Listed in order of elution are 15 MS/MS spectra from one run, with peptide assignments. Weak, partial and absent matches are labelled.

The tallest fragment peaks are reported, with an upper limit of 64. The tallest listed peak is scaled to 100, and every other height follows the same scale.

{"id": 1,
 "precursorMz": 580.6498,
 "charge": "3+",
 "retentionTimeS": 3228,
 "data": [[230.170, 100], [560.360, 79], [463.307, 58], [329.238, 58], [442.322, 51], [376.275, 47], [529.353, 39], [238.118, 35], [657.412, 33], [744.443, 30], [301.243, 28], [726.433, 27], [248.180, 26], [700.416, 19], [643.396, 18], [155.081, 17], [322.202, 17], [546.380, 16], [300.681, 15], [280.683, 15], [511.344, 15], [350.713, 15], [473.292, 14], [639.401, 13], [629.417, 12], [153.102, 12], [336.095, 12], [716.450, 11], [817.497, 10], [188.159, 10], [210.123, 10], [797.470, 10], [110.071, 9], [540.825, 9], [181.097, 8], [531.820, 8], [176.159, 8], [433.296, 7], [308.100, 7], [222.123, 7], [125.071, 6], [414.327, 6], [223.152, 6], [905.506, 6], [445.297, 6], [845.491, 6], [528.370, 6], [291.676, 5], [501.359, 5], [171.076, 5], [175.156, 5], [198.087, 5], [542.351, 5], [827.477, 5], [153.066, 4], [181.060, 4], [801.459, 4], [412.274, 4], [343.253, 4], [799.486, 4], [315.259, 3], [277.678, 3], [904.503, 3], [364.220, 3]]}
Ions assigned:
155.081 PG internal
223.152 y2-H2O(2+)
230.170 tag ion
280.683 y3(2+)
301.243 a1
322.202 y4-H3PO4(2+)
329.238 b1
336.095 PGT(ph) internal
350.713 y5-H3PO4(2+)
376.275 y1
414.327 a2
442.322 b2
445.297 y2-H2O
463.307 y2
501.359 a3
511.344 b3-H2O
529.353 b3
542.351 y3-H2O
560.360 y3
629.417 a4
639.401 b4-H2O
643.396 y4-H3PO4
657.412 b4
700.416 y5-H3PO4
716.450 a5
726.433 b5-H2O
744.443 b5
797.470 y6-H3PO4
817.497 a6
827.477 b6-H2O
845.491 b6
Candidate: (tmt)-VLSQSTPGT(ph)PSK(tmt) [99%]
Molecular formula: C67[13C]8H129N16[15N]2O26P
Precursor error: +0.2 ppm
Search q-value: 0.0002

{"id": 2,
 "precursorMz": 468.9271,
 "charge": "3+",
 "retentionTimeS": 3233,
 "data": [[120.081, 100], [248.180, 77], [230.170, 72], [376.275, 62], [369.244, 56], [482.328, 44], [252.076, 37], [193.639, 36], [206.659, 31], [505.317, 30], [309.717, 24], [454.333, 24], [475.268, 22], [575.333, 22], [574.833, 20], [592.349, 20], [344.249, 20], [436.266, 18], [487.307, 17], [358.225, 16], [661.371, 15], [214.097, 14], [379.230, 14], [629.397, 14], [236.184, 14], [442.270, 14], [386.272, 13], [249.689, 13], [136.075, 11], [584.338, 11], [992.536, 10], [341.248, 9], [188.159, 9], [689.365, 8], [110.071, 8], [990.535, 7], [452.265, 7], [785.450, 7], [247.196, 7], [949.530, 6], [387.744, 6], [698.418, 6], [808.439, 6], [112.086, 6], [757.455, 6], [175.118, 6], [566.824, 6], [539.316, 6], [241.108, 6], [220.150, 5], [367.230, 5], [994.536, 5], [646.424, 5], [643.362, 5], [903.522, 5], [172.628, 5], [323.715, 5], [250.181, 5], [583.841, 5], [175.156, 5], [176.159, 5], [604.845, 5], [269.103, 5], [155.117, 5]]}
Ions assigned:
112.086 R-NH3 immonium
120.081 F immonium
193.639 b1(2+)
230.170 tag ion
250.181 b2(2+)
323.715 b3(2+)
358.225 b4-H3PO4(2+)
376.275 y1
386.272 b1
436.266 prec-H3PO4(3+)
482.328 b2-NH3
487.307 y2-H2O
505.317 y2
592.349 y3
629.397 b3-NH3
646.424 b3
661.371 y4-H3PO4
808.439 y5-H3PO4
Candidate: (tmt)-RIFS(ph)SEK(tmt) [98%]
Molecular formula: C54[13C]8H104N13[15N]2O19P
Precursor error: +1.1 ppm

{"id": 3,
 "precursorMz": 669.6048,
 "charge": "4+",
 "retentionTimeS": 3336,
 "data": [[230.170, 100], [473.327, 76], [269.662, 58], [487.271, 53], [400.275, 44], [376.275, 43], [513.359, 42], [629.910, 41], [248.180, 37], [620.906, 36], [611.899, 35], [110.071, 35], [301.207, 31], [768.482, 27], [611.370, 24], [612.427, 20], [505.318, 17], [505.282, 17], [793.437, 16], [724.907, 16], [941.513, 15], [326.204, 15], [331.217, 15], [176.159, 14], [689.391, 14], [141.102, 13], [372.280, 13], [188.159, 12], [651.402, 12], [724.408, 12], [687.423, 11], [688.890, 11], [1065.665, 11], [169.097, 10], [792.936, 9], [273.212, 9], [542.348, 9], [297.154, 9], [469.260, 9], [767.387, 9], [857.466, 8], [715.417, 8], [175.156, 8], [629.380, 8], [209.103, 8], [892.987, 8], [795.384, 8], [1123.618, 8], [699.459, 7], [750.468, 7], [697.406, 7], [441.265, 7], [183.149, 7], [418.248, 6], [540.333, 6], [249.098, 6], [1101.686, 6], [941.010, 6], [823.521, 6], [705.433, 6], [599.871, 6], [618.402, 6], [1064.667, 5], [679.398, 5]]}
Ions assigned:
110.071 H immonium
230.170 tag ion
297.154 PAQ internal
331.217 b1
376.275 y1
418.248 b2
487.271 b3-H3PO4
505.318 y2
618.402 y3
687.423 y4-H2O
688.890 y10(2+)
689.391 y10(2+) iso1
697.406 b5-H3PO4
705.433 y4
724.408 y11(2+)
724.907 y11(2+) iso1
767.387 a5
792.936 y12(2+)
793.437 y12(2+) iso1
795.384 b5
941.010 y15(2+)
1123.618 y8
Candidate: (tmt)-TSS(ph)PIPAQHAPRPYASSLEK(tmt) [98%]
Molecular formula: C110[13C]8H190N29[15N]2O37P
Precursor error: +0.6 ppm
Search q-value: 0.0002

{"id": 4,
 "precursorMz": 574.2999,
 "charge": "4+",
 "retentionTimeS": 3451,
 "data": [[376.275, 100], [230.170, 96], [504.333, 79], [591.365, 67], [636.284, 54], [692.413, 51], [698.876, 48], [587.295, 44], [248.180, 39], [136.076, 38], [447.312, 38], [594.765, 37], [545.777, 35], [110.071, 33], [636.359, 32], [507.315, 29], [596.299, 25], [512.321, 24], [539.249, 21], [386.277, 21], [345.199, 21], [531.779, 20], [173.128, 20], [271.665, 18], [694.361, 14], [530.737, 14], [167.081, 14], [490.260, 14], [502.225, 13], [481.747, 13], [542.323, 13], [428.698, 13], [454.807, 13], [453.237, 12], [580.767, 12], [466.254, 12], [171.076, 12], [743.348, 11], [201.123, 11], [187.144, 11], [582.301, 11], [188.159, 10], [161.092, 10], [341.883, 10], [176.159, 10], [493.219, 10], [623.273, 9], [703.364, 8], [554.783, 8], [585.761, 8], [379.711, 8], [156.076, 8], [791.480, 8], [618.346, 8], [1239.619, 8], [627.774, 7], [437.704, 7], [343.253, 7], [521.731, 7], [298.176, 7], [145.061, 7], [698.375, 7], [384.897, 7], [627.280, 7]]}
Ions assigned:
145.061 SG internal
173.128 TV-CO internal
201.123 TV internal
230.170 tag ion
271.665 b3-H3PO4(2+)
345.199 b4-H3PO4(2+)
376.275 y1
428.698 b5-H2O(2+)
437.704 b5(2+)
447.312 y2
453.237 b6-H3PO4(2+)
481.747 b7-H3PO4(2+)
493.219 b6-H2O(2+)
502.225 b6(2+)
504.333 y3
521.731 b7-H2O(2+)
530.737 b7(2+)
542.323 b3-H3PO4
545.777 b8-H3PO4(2+)
585.761 b8-H2O(2+)
591.365 y4
594.765 b8(2+)
596.299 b9-H3PO4(2+)
623.273 b3-NH3
636.284 b9-H2O(2+)
692.413 y5
703.364 b11-H3PO4(2+)
743.348 b11-H2O(2+)
791.480 y6
Candidate: (tmt)-RSS(ph)FSEGQTLTVTSGAK(tmt) [65%]; or (tmt)-RS(ph)SFSEGQTLTVTSGAK(tmt) [30%]
The fragments leave the site open.

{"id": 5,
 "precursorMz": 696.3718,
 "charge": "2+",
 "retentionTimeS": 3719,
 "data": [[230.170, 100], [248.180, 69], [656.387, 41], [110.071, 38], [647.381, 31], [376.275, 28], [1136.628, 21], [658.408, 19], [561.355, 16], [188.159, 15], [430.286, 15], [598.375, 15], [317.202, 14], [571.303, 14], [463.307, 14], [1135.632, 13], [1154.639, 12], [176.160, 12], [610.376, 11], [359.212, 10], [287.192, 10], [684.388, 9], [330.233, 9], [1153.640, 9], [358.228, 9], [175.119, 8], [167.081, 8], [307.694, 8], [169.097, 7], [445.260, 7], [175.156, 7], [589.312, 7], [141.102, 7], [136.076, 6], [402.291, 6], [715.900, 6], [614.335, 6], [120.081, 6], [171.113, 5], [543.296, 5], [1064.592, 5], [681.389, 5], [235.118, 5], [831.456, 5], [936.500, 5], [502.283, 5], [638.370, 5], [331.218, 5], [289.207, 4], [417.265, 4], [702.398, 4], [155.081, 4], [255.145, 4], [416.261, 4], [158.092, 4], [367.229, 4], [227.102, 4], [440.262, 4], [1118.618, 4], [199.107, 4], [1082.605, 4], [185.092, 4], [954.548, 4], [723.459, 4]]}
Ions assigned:
120.081 F immonium
230.170 tag ion
287.192 b1
330.233 a2
358.228 b2
376.275 y1
417.265 a3
445.260 b3
463.307 y2
502.283 b4
571.303 b5-H3PO4
610.376 y3
647.381 prec-H3PO4(2+)
684.388 b6-H3PO4
723.459 y4
831.456 b7-H3PO4
Candidate: (tmt)-GASGS(ph)IFSK(tmt) [99%]
Molecular formula: C53[13C]8H101N12[15N]2O20P
Precursor error: +2.0 ppm

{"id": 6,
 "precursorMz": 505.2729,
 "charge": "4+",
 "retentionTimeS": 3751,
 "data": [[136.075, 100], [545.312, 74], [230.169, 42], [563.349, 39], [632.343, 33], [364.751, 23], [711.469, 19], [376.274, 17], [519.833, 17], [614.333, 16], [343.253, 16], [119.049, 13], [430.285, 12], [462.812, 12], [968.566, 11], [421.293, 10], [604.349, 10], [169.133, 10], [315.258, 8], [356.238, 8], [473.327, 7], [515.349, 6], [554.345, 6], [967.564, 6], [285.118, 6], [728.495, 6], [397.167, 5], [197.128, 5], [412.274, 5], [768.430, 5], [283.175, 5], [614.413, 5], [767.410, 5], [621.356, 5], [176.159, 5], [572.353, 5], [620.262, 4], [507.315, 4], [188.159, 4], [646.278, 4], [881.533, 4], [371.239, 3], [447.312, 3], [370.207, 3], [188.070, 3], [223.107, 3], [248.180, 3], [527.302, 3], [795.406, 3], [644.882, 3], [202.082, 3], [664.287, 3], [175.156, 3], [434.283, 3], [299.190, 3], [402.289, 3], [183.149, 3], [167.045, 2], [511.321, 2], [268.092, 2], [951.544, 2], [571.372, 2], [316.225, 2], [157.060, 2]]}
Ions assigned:
136.075 Y immonium
169.133 PV-CO internal
197.128 PV internal
202.082 SN internal
230.169 tag ion
315.258 a1
316.225 y3(2+)
343.253 b1
356.238 y4-NH3(2+)
364.751 y4(2+)
376.274 y1
402.289 a2
412.274 b2-H2O
421.293 y5(2+)
430.285 b2
462.812 y6-H3PO4(2+)
515.349 y2-NH3
519.833 y7-H3PO4(2+)
527.302 b3-H2O
545.312 b3
563.349 y8-H3PO4(2+)
604.349 a4
614.333 b4-H2O
614.413 y3-NH3
632.343 b4
644.882 y9-H3PO4(2+)
711.469 y4-NH3
728.495 y4
767.410 a5
795.406 b5
Candidate: (tmt)-LSDSYSNT(ph)LPVRK(tmt) [98%]
Molecular formula: C80[13C]8H147N20[15N]2O29P
Precursor error: -1.3 ppm

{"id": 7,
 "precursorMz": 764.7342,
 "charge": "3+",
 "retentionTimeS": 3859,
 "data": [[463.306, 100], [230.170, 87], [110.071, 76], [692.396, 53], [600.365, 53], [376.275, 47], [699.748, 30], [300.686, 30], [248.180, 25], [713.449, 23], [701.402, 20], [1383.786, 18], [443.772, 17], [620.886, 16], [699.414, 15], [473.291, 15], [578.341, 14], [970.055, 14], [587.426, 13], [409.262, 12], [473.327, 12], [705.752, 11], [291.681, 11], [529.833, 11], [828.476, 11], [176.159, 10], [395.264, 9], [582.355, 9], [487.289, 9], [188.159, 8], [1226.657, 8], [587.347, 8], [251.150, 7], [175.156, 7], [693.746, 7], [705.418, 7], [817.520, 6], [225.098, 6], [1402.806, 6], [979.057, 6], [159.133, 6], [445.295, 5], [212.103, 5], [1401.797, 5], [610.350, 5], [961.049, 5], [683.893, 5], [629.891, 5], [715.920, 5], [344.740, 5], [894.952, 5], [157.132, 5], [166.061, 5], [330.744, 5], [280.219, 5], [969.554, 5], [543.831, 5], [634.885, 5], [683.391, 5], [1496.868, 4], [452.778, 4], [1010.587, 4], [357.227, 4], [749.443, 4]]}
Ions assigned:
110.071 H immonium
225.098 HS internal
230.170 tag ion
251.150 IH internal
291.681 y3-H2O(2+)
300.686 y3(2+)
344.740 b2(2+)
357.227 y4(2+)
376.275 y1
409.262 b3(2+)
443.772 b4-H3PO4(2+)
445.295 y2-H2O
463.306 y2
487.289 b5-H3PO4(2+)
543.831 b6-H3PO4(2+)
582.355 y3-H2O
587.426 b1
600.365 y3
713.449 y4
817.520 b3
828.476 y5
1010.587 y7-H3PO4
Candidate: (tmt)-K(tmt)TES(ph)SLS(ph)LDIHSK(tmt) [80%]; or (tmt)-K(tmt)TESS(ph)LS(ph)LDIHSK(tmt) [20%]
The fragments leave the site open.

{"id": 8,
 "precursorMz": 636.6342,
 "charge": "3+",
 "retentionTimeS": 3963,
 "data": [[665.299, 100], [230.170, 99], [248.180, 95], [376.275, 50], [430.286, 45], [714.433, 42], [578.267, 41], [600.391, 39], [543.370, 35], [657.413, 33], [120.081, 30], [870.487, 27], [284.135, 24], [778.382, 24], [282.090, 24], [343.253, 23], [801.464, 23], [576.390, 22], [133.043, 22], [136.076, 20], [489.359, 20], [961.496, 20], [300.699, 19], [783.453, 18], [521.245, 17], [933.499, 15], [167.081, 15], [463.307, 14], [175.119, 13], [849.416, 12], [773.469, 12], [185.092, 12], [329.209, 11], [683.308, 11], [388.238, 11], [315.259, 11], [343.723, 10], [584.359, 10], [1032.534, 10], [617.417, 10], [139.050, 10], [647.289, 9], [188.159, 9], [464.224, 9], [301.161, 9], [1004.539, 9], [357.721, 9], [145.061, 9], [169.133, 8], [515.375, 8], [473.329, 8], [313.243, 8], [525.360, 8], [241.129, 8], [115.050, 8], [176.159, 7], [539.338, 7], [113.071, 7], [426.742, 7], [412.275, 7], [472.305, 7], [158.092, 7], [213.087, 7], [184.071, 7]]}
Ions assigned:
115.050 GG internal
133.043 C(cam) immonium
136.076 Y immonium
145.061 GS internal
158.092 y1-NH3
175.119 y1
230.170 tag ion
301.161 y3-H3PO4
315.259 a1
343.253 b1
412.275 b2-H2O
430.286 b2
464.224 y4-H3PO4
515.375 a3
521.245 y5-H3PO4
525.360 b3-H2O
543.370 b3
578.267 y6-H3PO4
600.391 b4
657.413 b5
665.299 y7-H3PO4
714.433 b6
773.469 a7
778.382 y8-H3PO4
783.453 b7-H2O
801.464 b7
849.416 y9-H3PO4
933.499 a8
961.496 b8
1004.539 a9
1032.534 b9
Candidate: (tmt)-ISIGGGSC(cam)AISGGYGS(ph)R [99%]
Molecular formula: C73[13C]4H128N22[15N]O29PS
Precursor error: -0.2 ppm

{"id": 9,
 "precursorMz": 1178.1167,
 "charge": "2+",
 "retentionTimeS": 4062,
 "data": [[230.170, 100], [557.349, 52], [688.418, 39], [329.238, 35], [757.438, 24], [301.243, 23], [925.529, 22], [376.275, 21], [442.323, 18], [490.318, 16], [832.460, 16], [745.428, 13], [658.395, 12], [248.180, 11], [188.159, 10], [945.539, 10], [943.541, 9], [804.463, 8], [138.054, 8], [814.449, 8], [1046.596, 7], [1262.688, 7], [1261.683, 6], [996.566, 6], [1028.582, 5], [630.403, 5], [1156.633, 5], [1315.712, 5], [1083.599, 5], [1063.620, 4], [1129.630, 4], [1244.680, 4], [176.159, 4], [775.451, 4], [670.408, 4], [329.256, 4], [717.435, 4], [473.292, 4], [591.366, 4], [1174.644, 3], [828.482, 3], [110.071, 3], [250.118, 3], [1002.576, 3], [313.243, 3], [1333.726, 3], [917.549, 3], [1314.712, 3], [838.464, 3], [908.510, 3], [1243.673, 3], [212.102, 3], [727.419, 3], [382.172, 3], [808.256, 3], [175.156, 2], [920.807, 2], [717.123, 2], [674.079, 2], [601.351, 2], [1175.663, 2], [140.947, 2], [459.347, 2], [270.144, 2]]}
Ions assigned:
230.170 tag ion
301.243 a1
329.238 b1
376.275 y1
442.323 b2
473.292 y2-NH3
490.318 y2
557.349 b3
591.366 y3
630.403 a4
658.395 b4
670.408 y4-H2O
688.418 y4
717.435 a5
727.419 b5-H2O
745.428 b5
757.438 y5-H3PO4
804.463 a6
814.449 b6-H2O
828.482 y6-H3PO4
832.460 b6
917.549 a7
925.529 y7-H3PO4
945.539 b7
996.566 y8-H3PO4
1028.582 b8-H2O
1046.596 b8
1083.599 y9-H3PO4
1156.633 b9-H2O
1174.644 b9
1243.673 b10-H2O
1261.683 b10
1262.688 b10 iso1
1314.712 b11-H2O
Candidate: (tmt)-VLDTSSLTQSAPAS(ph)PTNK(tmt) [98%]
Molecular formula: C92[13C]8H170N23[15N]2O37P
Precursor error: +2.2 ppm

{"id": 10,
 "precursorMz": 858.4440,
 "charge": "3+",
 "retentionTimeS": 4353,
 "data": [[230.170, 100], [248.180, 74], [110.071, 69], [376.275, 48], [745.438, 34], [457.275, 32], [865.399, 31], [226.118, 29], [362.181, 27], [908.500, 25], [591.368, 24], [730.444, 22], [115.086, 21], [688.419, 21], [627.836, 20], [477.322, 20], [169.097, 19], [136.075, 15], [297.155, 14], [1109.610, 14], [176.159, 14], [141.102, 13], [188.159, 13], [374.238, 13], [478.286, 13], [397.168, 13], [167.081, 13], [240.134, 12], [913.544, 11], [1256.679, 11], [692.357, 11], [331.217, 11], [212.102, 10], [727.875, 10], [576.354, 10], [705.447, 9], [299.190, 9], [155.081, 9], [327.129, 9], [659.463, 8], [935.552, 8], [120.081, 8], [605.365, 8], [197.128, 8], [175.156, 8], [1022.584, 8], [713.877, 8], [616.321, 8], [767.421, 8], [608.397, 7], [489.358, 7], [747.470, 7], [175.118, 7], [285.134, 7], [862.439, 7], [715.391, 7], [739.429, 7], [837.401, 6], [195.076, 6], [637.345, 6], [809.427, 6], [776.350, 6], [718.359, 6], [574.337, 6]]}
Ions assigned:
120.081 F immonium
136.075 Y immonium
230.170 tag ion
331.217 b1
374.238 b4(2+)
376.275 y1
457.275 b6-H3PO4(2+)
477.322 y2
478.286 b2
574.337 y3-NH3
591.368 b3
627.836 b9-H3PO4(2+)
688.419 y4
692.357 b10-H3PO4(2+)
727.875 b11-H3PO4(2+)
730.444 b4-NH3
745.438 y5
747.470 b4
865.399 y13(2+)
908.500 y6
913.544 b6-H3PO4
Candidate: (tmt)-TFLRPS(ph)PEDEAIYGPNTK(tmt) [99%]
Molecular formula: C107[13C]8H180N25[15N]2O37P
Precursor error: +4.7 ppm
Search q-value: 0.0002

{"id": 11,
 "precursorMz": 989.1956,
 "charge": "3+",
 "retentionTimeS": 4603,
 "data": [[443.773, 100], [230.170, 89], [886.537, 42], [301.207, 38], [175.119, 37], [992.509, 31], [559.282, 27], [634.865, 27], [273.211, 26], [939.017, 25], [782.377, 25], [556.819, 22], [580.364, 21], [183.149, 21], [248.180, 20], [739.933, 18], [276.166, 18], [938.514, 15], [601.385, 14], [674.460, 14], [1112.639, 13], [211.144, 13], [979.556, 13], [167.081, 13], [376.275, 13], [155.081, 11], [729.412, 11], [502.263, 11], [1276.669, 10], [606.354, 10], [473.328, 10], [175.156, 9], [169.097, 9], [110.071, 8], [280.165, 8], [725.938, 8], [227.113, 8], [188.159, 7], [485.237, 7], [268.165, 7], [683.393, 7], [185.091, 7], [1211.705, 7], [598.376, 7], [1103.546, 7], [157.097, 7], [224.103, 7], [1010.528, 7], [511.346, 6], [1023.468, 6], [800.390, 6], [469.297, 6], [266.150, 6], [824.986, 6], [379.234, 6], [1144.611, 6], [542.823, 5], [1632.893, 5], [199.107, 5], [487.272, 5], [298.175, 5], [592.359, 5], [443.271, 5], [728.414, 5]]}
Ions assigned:
155.081 GP internal
157.097 VG internal
175.119 y1
183.149 PL-CO internal
199.107 PT internal
211.144 PL internal
230.170 tag ion
268.165 GPL internal
443.773 b4(2+)
556.819 b6(2+)
559.282 y5
606.354 b7(2+)
634.865 b8(2+)
674.460 b2
683.393 b9(2+)
739.933 b10(2+)
782.377 y8-H3PO4
824.986 b12(2+)
886.537 b4
992.509 y10-H3PO4
1112.639 b6
1211.705 b7
1276.669 y13-H3PO4
Candidate: (tmt)-SK(tmt)PDPEVGPLLGVQPLPGS(ph)PTADR [99%]
Molecular formula: C123[13C]8H216N31[15N]2O42P
Precursor error: -2.6 ppm
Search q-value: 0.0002

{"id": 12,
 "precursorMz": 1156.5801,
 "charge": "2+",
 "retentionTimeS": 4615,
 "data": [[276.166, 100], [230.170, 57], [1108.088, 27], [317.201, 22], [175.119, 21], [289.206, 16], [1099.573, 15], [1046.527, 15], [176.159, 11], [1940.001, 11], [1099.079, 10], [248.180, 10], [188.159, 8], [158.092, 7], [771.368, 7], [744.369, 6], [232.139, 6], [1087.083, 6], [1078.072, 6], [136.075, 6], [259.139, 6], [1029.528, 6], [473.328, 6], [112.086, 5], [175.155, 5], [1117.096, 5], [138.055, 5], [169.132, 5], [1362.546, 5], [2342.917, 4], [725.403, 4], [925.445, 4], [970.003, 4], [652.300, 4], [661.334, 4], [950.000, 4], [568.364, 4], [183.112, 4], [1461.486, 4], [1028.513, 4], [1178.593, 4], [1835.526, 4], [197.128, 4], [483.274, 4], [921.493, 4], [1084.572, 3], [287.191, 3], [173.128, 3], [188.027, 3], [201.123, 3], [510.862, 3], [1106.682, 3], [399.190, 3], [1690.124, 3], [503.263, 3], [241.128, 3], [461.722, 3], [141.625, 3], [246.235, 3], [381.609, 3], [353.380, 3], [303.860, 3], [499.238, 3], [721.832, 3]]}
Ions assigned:
112.086 R-NH3 immonium
158.092 y1-NH3
175.119 y1
230.170 tag ion
259.139 y2-NH3
276.166 y2
289.206 a1
317.201 b1
483.274 b3-H3PO4
652.300 y6
725.403 b5-H3PO4
970.003 b17-H3PO4(2+)
1028.513 y10-H2O
1046.527 y10
Candidate: (tmt)-SPS(ph)LESLSRPPSLGFGDTR [75%]; or (tmt)-SPSLESLS(ph)RPPSLGFGDTR [5%]; or (tmt)-S(ph)PSLESLSRPPSLGFGDTR [5%]; or (tmt)-SPSLES(ph)LSRPPSLGFGDTR [5%]
The fragments leave the site open.

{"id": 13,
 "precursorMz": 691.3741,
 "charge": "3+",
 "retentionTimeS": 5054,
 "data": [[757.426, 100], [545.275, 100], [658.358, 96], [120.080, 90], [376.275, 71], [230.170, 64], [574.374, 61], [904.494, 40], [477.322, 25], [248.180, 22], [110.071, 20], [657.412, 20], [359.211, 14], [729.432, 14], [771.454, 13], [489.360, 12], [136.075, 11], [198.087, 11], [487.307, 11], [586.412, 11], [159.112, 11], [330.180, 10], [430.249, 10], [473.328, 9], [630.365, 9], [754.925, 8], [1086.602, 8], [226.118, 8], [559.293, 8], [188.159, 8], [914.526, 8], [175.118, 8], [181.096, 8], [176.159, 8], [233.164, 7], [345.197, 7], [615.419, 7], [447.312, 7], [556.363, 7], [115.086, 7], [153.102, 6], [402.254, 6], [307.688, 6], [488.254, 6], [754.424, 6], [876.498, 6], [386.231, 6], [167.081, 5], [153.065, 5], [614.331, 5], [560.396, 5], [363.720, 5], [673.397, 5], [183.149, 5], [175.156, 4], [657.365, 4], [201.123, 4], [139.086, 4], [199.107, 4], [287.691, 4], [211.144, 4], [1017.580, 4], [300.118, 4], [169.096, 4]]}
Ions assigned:
120.080 F immonium
181.096 PT-H2O internal
199.107 PT internal
201.123 IS internal
230.170 tag ion
287.691 y3(2+)
359.211 b1
376.275 y1
386.231 y5-H3PO4(2+)
402.254 a2
430.249 b2
477.322 y2
545.275 b3
556.363 y3-H2O
574.374 y3
630.365 a4
657.412 y4-H3PO4
658.358 b4
729.432 a5
757.426 b5
771.454 y5-H3PO4
876.498 a6
904.494 b6
1017.580 b7
1086.602 b8-H2O
Candidate: (tmt)-EADLVFISVNT(ph)PTK(tmt) [99%]
Molecular formula: C85[13C]8H153N18[15N]2O30P
Precursor error: -0.2 ppm

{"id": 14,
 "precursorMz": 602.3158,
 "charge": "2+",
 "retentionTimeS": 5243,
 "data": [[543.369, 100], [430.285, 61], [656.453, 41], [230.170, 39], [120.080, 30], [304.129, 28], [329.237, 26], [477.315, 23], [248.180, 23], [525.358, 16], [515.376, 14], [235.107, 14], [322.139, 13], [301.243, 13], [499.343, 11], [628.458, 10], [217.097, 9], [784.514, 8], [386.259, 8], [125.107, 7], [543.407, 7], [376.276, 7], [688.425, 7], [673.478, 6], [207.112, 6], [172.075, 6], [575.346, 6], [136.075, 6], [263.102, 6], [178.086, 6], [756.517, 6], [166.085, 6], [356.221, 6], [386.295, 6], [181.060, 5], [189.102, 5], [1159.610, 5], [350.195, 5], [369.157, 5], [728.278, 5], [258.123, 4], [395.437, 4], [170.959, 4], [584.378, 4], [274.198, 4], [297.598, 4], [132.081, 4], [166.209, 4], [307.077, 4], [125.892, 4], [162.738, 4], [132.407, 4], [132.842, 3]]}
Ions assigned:
120.080 F immonium
166.085 y1
230.170 tag ion
235.107 y2-H3PO4
301.243 a1
322.139 y3-H3PO4
329.237 b1
430.285 b2
515.376 a3
525.358 b3-H2O
543.369 b3
628.458 a4
656.453 b4
756.517 a5
784.514 b5
Candidate: (tmt)-VTLLQSS(ph)F [75%]; or (tmt)-VTLLQS(ph)SF [25%]
The fragments leave the site open.

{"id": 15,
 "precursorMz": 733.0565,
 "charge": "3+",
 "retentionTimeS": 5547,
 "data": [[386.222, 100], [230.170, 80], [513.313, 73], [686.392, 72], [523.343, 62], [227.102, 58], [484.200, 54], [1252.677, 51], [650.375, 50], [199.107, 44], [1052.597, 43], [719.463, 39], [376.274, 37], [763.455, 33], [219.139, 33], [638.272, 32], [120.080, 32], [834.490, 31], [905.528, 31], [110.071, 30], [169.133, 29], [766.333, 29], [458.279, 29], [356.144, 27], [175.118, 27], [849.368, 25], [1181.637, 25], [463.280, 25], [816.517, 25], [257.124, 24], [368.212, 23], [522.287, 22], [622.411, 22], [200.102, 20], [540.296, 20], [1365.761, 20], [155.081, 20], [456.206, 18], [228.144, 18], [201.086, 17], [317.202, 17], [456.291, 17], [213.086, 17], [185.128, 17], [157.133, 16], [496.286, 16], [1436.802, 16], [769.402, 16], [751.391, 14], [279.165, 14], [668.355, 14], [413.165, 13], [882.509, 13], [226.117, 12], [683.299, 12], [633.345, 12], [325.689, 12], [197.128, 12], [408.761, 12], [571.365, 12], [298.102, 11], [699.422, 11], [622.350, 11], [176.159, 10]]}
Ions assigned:
120.080 F immonium
230.170 tag ion
376.274 y1
408.761 y5(2+)
458.279 b2
523.343 y2
571.365 b3
622.411 y3
686.392 b4
719.463 y4
816.517 y5
882.509 b6-H3PO4
Candidate: (tmt)-LDLDLT(ph)ADSQPPVFK(tmt) [80%]; or (tmt)-LDLDLTADS(ph)QPPVFK(tmt) [15%]
The fragments leave the site open.

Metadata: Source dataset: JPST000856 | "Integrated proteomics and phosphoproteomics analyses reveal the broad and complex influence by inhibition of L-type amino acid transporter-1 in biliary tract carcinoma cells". Taxon: Homo sapiens. Peptides were generated by digestion with trypsin. Instrument: Q Exactive.